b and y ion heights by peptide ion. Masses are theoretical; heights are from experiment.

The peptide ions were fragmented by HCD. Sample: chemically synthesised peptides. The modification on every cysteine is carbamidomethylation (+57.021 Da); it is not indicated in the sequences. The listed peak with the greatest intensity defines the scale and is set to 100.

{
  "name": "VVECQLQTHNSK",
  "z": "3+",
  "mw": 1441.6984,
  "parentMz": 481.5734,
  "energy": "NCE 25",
  "mz": [199.144, 234.145, 328.187, 348.188, 414.222, 478.251, 485.247, 558.267, 586.294, 616.276, 622.788, 672.322, 714.353, 827.437, 955.496],
  "intensity": [21, 2, 1, 3, 1, 3, 3, 18, 8, 1, 100, 38, 6, 4, 2],
  "ann": ["b2", "y2", "b3", "y3", "y7++", "y8++", "y4", "y9++", "y5", "b5", "y10++", "y11++", "y6", "y7", "y8"]
}

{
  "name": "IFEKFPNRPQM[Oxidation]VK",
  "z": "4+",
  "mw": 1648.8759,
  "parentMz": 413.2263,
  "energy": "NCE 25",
  "mz": [147.113, 261.160, 329.180, 420.901, 444.740, 463.915, 493.266, 512.938, 566.800, 630.848, 695.369, 985.525],
  "intensity": [2, 2, 2, 5, 2, 7, 37, 100, 27, 21, 5, 1],
  "ann": ["y1", "b2", "y8+++", "y10+++", "y7++", "y11+++", "y8++", "y12+++", "y9++", "y10++", "y11++", "y8"]
}

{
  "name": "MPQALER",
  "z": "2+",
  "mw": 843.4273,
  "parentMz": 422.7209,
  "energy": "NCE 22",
  "mz": [175.119, 229.101, 304.162, 308.674, 357.201, 417.246, 428.196, 488.283, 616.341, 713.394],
  "intensity": [3, 4, 2, 4, 100, 5, 2, 13, 21, 37],
  "ann": ["y1", "b2", "y2", "y5++", "y6++", "y3", "b4", "y4", "y5", "y6"]
}

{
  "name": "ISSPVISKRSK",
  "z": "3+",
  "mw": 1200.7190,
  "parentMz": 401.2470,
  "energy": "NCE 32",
  "mz": [147.113, 201.123, 234.145, 303.190, 359.732, 390.246, 409.266, 457.793, 484.277, 501.309, 544.825, 605.373, 718.457, 817.525, 914.578],
  "intensity": [1, 8, 2, 1, 8, 6, 9, 100, 2, 25, 32, 56, 72, 22, 17],
  "ann": ["y1", "b2", "y2", "y5++", "y6++", "y3", "y7++", "y8++", "b5", "y9++", "y10++", "y5", "y6", "y7", "y8"]
}

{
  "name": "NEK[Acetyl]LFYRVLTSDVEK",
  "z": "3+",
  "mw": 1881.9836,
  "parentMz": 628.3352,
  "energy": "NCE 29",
  "mz": [147.113, 244.093, 276.155, 375.224, 414.198, 490.251, 497.261, 523.796, 527.282, 546.795, 577.283, 605.327, 674.351, 678.330, 678.862, 735.404, 791.415, 820.456, 884.978, 890.483, 1092.584],
  "intensity": [11, 10, 8, 9, 19, 2, 6, 9, 4, 3, 4, 23, 1, 20, 69, 100, 8, 96, 14, 54, 1],
  "ann": ["y1", "b2", "y2", "y3", "b3", "y4", "b7++", "y9++", "b4", "b8++", "y5", "y10++", "b5", "y6", "y11++", "y12++", "y7", "y13++", "y14++", "y8", "b8"]
}

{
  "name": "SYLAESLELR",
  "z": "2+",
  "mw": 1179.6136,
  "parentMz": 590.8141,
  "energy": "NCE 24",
  "mz": [175.119, 251.103, 288.203, 364.187, 417.246, 435.224, 465.766, 530.330, 547.298, 564.266, 617.362, 651.298, 746.404, 817.441, 930.525],
  "intensity": [5, 74, 8, 40, 9, 13, 20, 9, 2, 5, 35, 2, 58, 100, 71],
  "ann": ["y1", "b2", "y2", "b3", "y3", "b4", "y8++", "y4", "y9++", "b5", "y5", "b6", "y6", "y7", "y8"]
}